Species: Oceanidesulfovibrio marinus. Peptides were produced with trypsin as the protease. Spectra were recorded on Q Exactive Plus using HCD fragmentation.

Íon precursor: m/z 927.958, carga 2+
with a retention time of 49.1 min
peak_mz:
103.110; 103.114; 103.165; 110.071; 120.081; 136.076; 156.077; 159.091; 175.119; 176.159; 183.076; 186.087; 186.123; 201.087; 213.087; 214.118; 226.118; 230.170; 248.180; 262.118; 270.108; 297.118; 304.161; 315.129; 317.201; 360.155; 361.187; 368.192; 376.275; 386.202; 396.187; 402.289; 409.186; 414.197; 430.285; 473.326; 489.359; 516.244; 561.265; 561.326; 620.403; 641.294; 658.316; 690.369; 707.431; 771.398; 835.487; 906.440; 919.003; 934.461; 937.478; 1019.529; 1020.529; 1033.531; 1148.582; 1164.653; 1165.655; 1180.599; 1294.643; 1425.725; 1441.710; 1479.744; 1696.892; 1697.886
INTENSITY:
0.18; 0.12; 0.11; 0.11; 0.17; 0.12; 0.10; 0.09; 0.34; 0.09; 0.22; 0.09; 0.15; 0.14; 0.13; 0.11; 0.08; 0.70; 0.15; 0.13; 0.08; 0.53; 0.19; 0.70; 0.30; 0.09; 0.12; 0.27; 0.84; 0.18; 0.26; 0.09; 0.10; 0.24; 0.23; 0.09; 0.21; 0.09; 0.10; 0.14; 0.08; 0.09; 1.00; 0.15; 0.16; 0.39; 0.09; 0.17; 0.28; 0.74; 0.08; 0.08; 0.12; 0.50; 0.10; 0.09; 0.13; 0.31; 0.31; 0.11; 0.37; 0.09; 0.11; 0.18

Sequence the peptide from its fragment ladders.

The precursor, m/z 927.958 with charge state 2+, has neutral mass 1853.901 Da.

From the C-terminus, the y series, with water plus one proton (19.018) as its origin:
y1 175.119: +156.101 = R
y2 304.161: +129.042 = E
y(n) 658.316: +354.155 = an unassigned stretch
y(n) 771.398: +113.082 = L/I
y(n) 934.461: +163.063 = Y
y(n) 1033.531: +99.070 = V
y(n) 1180.599: +147.068 = F
y(n) 1441.710: +261.111 = a gap, perhaps F + N
Interval from the last y ion to the full peptide (MH+): 413.20 = an unassigned stretch

In the b series, reading runs from the N-terminus and begins at a proton (1.007):
b2 201.087: +200.080 = a gap, perhaps A + E
b3 315.129: +114.042 = N
b4 414.197: +99.068 = V
b5 561.265: +147.068 = F
b(n) 1294.643: +733.378 = an unassigned stretch

b 561.265 plus y 1180.599 differs from the neutral mass plus two protons by 114.05 = N
b 1294.643 plus y 658.316 differs from the neutral mass plus two protons by 97.04 = P
b 1294.643 plus y 304.161 differs from the neutral mass plus two protons by 257.11 = a gap, perhaps A + W, or E + Q

So far the sequence reads [200.080]NVFNFVYLP[257.11]ER, with masses in place of the unread parts. I and L are not distinguished.

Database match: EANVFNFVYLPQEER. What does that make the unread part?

EA weighs 200.080, for the gap of 200.080.
QE weighs 257.101, for the gap of 257.11.
The whole peptide comes to 1853.895 Da, against 1853.901 measured.

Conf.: 99%
Matched peaks:
120.081: immonium F
136.076: immonium Y
175.119: y1
183.076: b2-H2O
186.087: internal AN
186.123: internal NV-CO
201.087: b2
214.118: internal NV
226.118: internal PQ
262.118: internal FN
297.118: b3-H2O
304.161: y2
315.129: b3
361.187: internal NVF
386.202: a4
396.187: b4-H2O
409.186: internal FNF
414.197: b4
561.265: b5
658.316: y5
771.398: y6
934.461: y7
1033.531: y8
1180.599: y9
1294.643: b11
1441.710: y11